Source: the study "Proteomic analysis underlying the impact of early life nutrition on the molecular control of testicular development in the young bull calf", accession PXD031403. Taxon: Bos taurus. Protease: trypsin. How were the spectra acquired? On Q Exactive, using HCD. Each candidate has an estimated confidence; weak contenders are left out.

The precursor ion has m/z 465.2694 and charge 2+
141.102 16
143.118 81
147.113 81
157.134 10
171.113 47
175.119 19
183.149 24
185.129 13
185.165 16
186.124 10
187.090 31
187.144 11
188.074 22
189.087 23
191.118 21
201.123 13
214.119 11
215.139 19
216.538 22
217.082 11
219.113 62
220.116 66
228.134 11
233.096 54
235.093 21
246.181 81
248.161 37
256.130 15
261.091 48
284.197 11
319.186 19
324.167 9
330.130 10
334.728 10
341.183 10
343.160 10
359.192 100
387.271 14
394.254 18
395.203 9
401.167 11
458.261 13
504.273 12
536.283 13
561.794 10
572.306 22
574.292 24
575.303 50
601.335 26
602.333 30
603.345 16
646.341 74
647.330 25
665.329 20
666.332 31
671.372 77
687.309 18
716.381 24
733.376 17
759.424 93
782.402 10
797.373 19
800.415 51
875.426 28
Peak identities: a2+ = 143.118, y1+ = 147.113, b2+ = 171.113, y2+ = 246.181, b3+ = 284.197, internal-AEE = 330.130, internal-AAEE = 401.167, y5+ = 575.303, y6+ = 646.341, y7+ = 759.424
Assignment: AVLAAEEVK
Posterior probability: 0.99
Modified residues: none
Chemical formula: C41H72N10O14
Precursor error: +1.4 ppm
Share of listed intensity explained: 29%
Taxon: Bos taurus
Looks chimeric with: MEVNVPDK, charge 2, m/z 466.23; its peaks: b2+ = 261.091, y3+ = 359.192, y4+ = 458.261, y5+ = 572.306, y6+ = 671.372, y7+ = 800.415